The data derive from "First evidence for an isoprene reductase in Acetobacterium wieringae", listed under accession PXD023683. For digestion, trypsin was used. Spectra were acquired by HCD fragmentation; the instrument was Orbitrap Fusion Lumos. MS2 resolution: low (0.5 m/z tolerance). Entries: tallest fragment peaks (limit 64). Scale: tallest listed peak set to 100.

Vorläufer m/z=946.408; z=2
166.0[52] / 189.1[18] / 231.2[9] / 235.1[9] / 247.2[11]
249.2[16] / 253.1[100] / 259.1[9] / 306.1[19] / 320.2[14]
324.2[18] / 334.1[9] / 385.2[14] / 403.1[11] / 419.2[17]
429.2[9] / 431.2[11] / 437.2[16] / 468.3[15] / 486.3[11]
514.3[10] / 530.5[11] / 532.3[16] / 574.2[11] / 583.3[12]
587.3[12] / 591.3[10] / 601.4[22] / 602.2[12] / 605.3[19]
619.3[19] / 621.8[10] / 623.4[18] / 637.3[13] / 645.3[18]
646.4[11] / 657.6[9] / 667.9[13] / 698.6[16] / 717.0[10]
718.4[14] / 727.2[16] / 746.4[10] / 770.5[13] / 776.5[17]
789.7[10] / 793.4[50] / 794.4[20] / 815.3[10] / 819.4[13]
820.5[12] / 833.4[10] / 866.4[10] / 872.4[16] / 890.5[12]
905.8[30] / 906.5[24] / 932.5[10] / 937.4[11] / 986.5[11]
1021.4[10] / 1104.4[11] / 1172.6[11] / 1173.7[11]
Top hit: EFGDTSPVGMTFGELASM(ox) [99%]
Modified residues: oxidation on M18
Bond coverage: 10 of 17
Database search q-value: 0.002
Neutral mass: 1890.801 Da
Specificity: one end was not made by the enzyme
Residues whose order the peaks leave open: E1-G3, D4-S6, P7-V8, T11-F12, G13-E14
Peak annotations:
166.0[52] [y1+] / 189.1[18] [unassigned] / 231.2[9] [unassigned] / 235.1[9] [y2-H2O+] / 247.2[11] [unassigned]
249.2[16] [a2+] / 253.1[100] [y2+] / 259.1[9] [b2-H2O+] / 306.1[19] [a3+ or y3-H2O+] / 320.2[14] [unassigned]
324.2[18] [y3+] / 334.1[9] [b3+] / 385.2[14] [unassigned] / 403.1[11] [unassigned] / 419.2[17] [y4-H2O+]
429.2[9] [unassigned] / 431.2[11] [b4-H2O+] / 437.2[16] [y4+] / 468.3[15] [unassigned] / 486.3[11] [unassigned]
514.3[10] [unassigned] / 530.5[11] [unassigned] / 532.3[16] [b5-H2O+] / 574.2[11] [unassigned] / 583.3[12] [unassigned]
587.3[12] [unassigned] / 591.3[10] [unassigned] / 601.4[22] [unassigned] / 602.2[12] [unassigned] / 605.3[19] [y6-H2O+]
619.3[19] [b6-H2O+] / 621.8[10] [unassigned] / 623.4[18] [y6+] / 637.3[13] [b6+] / 645.3[18] [unassigned]
646.4[11] [unassigned] / 657.6[9] [unassigned] / 667.9[13] [unassigned] / 698.6[16] [unassigned] / 717.0[10] [unassigned]
718.4[14] [unassigned] / 727.2[16] [unassigned] / 746.4[10] [unassigned] / 770.5[13] [unassigned] / 776.5[17] [unassigned]
789.7[10] [unassigned] / 793.4[50] [unassigned] / 794.4[20] [unassigned] / 815.3[10] [b8-H2O+] / 819.4[13] [unassigned]
820.5[12] [unassigned] / 833.4[10] [b8+] / 866.4[10] [unassigned] / 872.4[16] [b9-H2O+] / 890.5[12] [b9+]
905.8[30] [unassigned] / 906.5[24] [unassigned] / 932.5[10] [unassigned] / 937.4[11] [p-H2O++] / 986.5[11] [unassigned]
1021.4[10] [b10+] / 1104.4[11] [b11-H2O+] / 1172.6[11] [unassigned] / 1173.7[11] [unassigned]